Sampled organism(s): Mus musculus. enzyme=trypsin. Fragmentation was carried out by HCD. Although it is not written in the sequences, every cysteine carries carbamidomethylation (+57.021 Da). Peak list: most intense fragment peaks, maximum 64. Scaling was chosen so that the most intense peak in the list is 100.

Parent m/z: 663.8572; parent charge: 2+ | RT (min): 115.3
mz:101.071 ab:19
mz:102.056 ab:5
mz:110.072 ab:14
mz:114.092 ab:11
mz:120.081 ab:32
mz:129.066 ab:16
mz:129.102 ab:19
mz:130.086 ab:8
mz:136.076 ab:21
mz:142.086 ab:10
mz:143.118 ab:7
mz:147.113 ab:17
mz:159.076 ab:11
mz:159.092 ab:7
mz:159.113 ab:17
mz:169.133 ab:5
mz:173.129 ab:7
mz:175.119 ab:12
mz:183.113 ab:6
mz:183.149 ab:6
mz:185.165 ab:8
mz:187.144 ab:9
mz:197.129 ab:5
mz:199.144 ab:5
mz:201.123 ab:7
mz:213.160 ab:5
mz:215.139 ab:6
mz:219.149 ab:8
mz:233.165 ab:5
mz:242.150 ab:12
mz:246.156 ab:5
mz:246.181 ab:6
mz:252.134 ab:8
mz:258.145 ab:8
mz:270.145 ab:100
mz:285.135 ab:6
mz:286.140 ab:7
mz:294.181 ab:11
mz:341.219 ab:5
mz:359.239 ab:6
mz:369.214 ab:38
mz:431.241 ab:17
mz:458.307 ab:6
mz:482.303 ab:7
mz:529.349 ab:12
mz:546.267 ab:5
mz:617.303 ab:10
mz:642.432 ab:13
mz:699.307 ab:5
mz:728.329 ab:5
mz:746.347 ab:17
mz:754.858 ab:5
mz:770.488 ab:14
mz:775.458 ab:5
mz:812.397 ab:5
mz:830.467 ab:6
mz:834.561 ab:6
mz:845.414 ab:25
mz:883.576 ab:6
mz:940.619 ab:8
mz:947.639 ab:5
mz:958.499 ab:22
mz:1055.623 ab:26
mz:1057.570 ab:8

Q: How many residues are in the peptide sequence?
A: Residue count: 11.

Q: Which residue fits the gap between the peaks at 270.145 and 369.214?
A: Difference 99.069, in line with valine (V) (residue mass 99.068).

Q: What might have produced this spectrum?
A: [Formyl]-IQVLVEADHFK
Chance of being right: 90%

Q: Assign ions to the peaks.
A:
mz,ion
270.145,b(2)
369.214,b(3)
120.081,F immonium
845.414,y(7)
958.499,y(8)
101.071,Q immonium
129.102,y(1)-H2O
746.347,y(6)
147.113,y(1)
431.241,y(3)
110.072,H immonium
242.150,a(2)
114.092,a(1)
294.181,y(2)
142.086,b(1)
617.303,y(5)
130.086,y(1)-NH3
252.134,b(2)-H2O
185.165,int VL-CO
1057.570,y(9)
285.135,int HF
213.160,int VL
102.056,E immonium
341.219,a(3)
546.267,y(4)